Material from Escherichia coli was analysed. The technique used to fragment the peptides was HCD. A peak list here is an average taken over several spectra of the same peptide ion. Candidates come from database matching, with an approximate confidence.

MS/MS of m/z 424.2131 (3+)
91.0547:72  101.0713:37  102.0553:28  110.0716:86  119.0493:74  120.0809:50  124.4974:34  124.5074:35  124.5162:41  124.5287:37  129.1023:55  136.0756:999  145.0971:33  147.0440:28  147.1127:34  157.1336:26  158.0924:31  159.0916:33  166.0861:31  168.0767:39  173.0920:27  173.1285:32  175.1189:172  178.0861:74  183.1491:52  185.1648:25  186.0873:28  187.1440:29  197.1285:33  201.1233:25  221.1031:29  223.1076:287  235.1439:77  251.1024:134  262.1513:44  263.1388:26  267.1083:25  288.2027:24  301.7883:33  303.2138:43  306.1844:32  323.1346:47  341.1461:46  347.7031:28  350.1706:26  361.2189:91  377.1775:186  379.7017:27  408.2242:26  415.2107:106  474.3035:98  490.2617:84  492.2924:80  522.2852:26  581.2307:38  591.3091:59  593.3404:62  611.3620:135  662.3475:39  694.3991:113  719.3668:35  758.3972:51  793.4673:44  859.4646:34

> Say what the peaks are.
y1 +R = 175.1189 | y2 +S = 262.1513 | y3 +V = 361.2189 | y4 +L = 474.3035 | y5 +H = 611.3620 | y5(2+) = 306.1844 | y6 +M(ox) = 758.3972 | y6(2+) = 379.7017 | b2 +YS = 251.1024 | y1-NH3 = 158.0924 | y6-CH4SO = 694.3991 | y6-CH4SO(2+) = 347.7031 | y7-CH4SO = 793.4673 | a2 = 223.1076 | internal-YV-CO = 235.1439 | internal-YV = 263.1388 | internal-SYV = 350.1706 | imm H = 110.0716 | imm Y = 136.0756

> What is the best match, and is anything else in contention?
YSYVM(ox)HLVSR
Match confidence: confident, 99%
Competing matches: none found

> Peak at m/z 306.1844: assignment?
m/z 306.1844 is due to y5(2+), that is, the last 5 residues (HLVSR), charge 2+.

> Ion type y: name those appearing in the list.
y1, y2, y3, y4, y5 and y6.